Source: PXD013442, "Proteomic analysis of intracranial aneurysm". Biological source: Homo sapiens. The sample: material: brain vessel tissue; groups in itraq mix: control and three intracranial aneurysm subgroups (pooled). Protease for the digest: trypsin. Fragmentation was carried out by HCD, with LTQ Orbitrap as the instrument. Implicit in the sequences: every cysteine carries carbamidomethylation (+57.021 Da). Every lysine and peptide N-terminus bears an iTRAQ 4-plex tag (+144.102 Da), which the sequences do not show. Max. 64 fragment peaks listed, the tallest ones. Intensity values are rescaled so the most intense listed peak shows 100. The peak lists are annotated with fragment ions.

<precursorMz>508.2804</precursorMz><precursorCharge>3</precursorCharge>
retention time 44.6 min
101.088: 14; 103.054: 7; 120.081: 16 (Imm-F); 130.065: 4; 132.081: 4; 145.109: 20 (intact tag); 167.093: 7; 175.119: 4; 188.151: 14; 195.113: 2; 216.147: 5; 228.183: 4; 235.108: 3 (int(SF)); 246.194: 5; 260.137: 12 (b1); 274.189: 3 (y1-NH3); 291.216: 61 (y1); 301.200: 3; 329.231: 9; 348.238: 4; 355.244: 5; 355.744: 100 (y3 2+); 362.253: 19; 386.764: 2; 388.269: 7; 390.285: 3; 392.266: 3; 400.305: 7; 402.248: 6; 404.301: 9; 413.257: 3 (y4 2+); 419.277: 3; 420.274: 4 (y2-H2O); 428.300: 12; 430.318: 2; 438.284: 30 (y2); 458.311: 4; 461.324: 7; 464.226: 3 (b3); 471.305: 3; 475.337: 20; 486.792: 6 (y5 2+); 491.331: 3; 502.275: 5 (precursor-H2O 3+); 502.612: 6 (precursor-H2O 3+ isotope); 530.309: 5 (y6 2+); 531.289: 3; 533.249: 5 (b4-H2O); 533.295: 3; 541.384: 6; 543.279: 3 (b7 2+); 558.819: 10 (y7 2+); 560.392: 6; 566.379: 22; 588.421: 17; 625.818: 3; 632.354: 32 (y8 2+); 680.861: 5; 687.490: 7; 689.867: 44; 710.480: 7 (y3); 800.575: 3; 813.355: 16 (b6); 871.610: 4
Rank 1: DFGSFDKFK, confident, 99%
Taxon: Homo sapiens | Measured neutral mass: 1521.819 Da | Order taken from the database: none